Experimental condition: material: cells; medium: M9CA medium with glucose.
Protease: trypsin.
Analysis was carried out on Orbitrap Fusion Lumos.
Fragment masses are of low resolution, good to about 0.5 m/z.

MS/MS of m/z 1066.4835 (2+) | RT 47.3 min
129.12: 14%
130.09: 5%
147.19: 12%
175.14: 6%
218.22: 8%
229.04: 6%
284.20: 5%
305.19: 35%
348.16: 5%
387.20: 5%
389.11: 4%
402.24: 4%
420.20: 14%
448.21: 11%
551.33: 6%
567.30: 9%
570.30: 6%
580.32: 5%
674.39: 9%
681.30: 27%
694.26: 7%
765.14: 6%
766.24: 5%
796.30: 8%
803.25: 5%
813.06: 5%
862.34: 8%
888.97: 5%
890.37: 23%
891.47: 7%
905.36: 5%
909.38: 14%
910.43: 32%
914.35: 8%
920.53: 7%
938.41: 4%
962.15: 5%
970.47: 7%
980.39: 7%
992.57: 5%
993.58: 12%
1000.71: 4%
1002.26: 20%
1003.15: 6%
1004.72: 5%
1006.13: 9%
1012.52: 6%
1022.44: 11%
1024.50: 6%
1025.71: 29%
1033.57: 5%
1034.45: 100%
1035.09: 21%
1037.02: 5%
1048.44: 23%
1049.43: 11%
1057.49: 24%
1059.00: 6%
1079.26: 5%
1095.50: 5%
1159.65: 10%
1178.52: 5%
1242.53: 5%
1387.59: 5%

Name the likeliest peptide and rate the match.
{"KYRPETDM(+15.99)ADLDNFDSAK": "high, 99%"}

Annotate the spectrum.
129.12: y1-H2O, 147.19: y1, 218.22: y2, 305.19: y3, 402.24: y4-H2O, 420.20: y4, 448.21: b3, 567.30: y5, 674.39: b5, 681.30: y6, 796.30: y7, 862.34: a7, 890.37: b7, 909.38: y8, 914.35: b15^2+, 993.58: b17^2+ or y17-H2O^2+, 1024.50: y9, 1057.49: prec-H2O^2+, 1095.50: y10, 1242.53: y11